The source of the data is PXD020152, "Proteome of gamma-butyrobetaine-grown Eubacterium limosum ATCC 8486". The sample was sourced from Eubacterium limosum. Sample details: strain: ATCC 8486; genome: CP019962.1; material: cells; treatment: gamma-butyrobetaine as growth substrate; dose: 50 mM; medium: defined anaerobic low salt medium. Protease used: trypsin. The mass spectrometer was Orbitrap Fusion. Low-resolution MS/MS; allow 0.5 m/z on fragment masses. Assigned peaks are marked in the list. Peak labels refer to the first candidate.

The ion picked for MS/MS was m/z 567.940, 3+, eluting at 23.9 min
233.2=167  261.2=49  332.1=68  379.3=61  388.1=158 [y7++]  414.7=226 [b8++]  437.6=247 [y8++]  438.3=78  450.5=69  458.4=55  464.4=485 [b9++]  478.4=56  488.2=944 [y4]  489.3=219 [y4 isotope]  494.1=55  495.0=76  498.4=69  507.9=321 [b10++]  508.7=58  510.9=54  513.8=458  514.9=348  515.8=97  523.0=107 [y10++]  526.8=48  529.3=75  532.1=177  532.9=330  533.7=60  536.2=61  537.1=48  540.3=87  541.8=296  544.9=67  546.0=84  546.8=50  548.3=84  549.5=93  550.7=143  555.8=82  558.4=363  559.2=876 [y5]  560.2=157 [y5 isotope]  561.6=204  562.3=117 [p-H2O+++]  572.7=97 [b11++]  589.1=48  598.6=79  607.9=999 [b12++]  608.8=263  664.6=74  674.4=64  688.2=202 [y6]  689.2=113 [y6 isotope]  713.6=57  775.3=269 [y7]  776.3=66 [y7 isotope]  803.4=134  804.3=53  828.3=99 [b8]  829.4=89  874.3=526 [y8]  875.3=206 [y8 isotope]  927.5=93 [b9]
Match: FAHAAC[+57.0215]VAVSEAPSER
Confidence: confident, 99%
Mods: carbamidomethylation on C6 | Formula: C72H112N22O24S | Share of listed intensity explained: 56% | Bond coverage: 6 of 15 | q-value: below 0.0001 | Protein match: Chromosomal replication initiator protein DnaA (dnaA, A0ABT5UTZ1) | Protein positions: 129-144 | Protein's organism: Eubacterium limosum | Precursor neutral mass: 1700.798 Da